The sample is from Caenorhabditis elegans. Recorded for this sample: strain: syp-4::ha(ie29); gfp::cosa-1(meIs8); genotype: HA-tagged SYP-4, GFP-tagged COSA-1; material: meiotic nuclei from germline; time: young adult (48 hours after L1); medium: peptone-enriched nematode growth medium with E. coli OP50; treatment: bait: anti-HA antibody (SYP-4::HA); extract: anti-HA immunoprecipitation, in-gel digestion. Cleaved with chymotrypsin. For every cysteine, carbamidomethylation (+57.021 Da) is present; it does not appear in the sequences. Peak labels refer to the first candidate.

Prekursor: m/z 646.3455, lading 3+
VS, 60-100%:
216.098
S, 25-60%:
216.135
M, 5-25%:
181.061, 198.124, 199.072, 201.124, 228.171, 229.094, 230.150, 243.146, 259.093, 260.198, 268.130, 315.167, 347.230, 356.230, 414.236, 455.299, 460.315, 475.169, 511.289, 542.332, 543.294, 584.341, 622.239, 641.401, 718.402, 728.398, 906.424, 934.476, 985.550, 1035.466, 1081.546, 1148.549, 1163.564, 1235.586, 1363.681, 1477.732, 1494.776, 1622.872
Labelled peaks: 260.198 is y2; 347.230 is y3; 460.315 is y4; 718.402 is y6; 934.476 is y8; 1081.546 is y9; 1494.776 is y13; 1622.872 is y14; 216.098 is b2; 315.167 is b3; 728.398 is b7; 1477.732 is b13; 199.072 is b2-NH3; 985.550 is b9-H2O; 198.124 is int SK-H2O; 201.124 is int IS; 216.135 is int SK; 228.171 is int VK; 230.150 is int TK; 259.093 is int EE; 356.230 is int QVK; 414.236 is int KPST; 475.169 is int SEEE
Ranking:
#1 SQVKPSTKFSEEEISKL (99%)
Modified residues: none | Elemental formula: C85H141N21O30 | Calculated monoisotopic mass: 1936.0153 Da | Share of listed intensity explained: 75% | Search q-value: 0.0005 | Protein's organism: Caenorhabditis elegans | Observed mass: 1936.015 Da | Order not fixed by the main ion series: S1-Q2, P5-T7, S10-E11, K16-L17